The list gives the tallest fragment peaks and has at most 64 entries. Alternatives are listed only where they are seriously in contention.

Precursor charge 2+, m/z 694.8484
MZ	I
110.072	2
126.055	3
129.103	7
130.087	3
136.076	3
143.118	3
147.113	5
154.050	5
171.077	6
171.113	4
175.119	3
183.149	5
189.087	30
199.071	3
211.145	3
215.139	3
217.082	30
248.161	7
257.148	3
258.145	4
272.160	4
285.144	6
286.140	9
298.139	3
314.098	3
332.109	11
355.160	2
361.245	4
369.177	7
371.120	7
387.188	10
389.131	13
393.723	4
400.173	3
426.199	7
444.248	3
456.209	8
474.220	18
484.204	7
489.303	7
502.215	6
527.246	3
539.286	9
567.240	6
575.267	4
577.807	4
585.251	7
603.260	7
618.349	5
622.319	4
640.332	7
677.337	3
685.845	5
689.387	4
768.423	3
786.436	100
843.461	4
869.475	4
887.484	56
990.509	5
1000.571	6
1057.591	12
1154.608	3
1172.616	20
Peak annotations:
147.113  y1+ +K
248.161  y2+ +T
361.245  y3+ +L
489.303  y4+ +Q
618.349  y5+ +E
689.387  y6+ +A
786.436  y7+ +P
393.723  y7++
887.484  y8+ +T
444.248  y8++
1000.571  y9+ +L
1057.591  y10+ +G
1172.616  y11+ +D
217.082  b2+ +SE
332.109  b3+ +D
389.131  b4+ +G
502.215  b5+ +L
603.260  b6+ +T
129.103  y1-H2O+
130.087  y1-NH3+
768.423  y7-H2O+
869.475  y8-H2O+
1154.608  y11-H2O+
577.807  y11-H2O++
199.071  b2-H2O+
314.098  b3-H2O+
371.120  b4-H2O+
484.204  b5-H2O+
585.251  b6-H2O+
189.087  a2+
474.220  a5+
575.267  a6+
685.845  precursor-H2O++
143.118  int. GL-CO
171.113  int. GL
215.139  int. LT
272.160  int. GLT
286.140  int. DGL
298.139  int. PAE
387.188  int. DGLT
426.199  int. PAEQ
539.286  int. PAEQL
640.332  int. PAEQLT
Candidates:
1. SEDGLTPAEQLTK: high, 99%
Molecular formula: C58H97N15O24
Calculated mass: 1387.6831 Da
Precursor error: -0.6 ppm
Explained intensity: 84%
Backbone bonds with an ion: 11 of 12
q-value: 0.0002
From protein: Polyphosphate kinase (ppk, A0ABX6EDZ2)
Measured neutral mass: 1387.682 Da

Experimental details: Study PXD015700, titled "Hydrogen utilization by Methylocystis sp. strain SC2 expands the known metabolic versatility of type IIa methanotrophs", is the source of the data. Species: Methylocystis hydrogenophila. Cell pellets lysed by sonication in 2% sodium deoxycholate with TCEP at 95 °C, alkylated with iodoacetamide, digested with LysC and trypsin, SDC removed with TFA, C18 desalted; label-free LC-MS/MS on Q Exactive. Experimental condition: strain: SC2; material: cells. Protease: trypsin. Mass spectrometer used: Q Exactive.